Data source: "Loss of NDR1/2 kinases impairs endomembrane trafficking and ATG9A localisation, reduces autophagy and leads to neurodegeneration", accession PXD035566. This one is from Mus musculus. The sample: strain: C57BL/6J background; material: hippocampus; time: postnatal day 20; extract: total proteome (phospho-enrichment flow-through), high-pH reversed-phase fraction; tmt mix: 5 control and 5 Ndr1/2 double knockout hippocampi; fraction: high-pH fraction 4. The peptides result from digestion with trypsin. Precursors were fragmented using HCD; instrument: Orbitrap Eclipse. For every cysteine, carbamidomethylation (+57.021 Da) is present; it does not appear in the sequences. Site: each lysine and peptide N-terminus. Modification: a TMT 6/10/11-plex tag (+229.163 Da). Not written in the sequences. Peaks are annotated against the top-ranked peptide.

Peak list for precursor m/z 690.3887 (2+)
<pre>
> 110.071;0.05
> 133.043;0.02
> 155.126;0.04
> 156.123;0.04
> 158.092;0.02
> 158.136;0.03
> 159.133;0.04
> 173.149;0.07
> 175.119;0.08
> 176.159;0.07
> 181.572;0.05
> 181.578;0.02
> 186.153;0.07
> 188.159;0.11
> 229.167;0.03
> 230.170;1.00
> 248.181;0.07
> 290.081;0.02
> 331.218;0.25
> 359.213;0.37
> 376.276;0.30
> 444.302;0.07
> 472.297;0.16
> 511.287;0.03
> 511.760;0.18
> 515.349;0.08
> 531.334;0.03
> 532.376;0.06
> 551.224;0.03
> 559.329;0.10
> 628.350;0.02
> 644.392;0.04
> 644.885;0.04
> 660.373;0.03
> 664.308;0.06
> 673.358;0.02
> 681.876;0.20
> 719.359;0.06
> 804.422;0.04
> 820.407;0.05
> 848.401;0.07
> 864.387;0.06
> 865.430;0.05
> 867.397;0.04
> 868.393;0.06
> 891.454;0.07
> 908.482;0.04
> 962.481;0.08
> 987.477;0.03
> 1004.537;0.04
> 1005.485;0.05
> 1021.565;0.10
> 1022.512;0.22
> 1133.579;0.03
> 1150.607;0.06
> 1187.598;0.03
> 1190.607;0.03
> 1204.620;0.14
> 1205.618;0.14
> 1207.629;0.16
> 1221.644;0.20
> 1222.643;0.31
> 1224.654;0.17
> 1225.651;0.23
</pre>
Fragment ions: {"376.28": "y1 +K", "532.38": "y2 +R", "908.48": "y5 +SCE", "1021.57": "y6 +L", "511.29": "y6^2", "359.21": "b1 +E", "472.30": "b2 +L", "559.33": "b3 +S", "719.36": "b4 +C", "848.40": "b5 +E", "515.35": "y2-NH3", "644.39": "y3-NH3", "804.42": "y4-NH3", "891.45": "y5-NH3", "1004.54": "y6-NH3", "987.48": "b6-NH3", "331.22": "a1", "444.30": "a2", "531.33": "a3", "820.41": "a5", "681.88": "parent-NH3^2", "133.04": "imm(C(cam))", "230.17": "cleaved tag"}
Putative peptide: ELSCERK [99%]
Modified residues: only the fixed ones
Chemical formula: C52[13C]8H104N14[15N]2O18S
Monoisotopic mass: 1378.7644 Da
Intensity explained: 50%
Backbone bonds with an ion: 6 of 6
Organism: Mus musculus
Order not shown by the fragments: none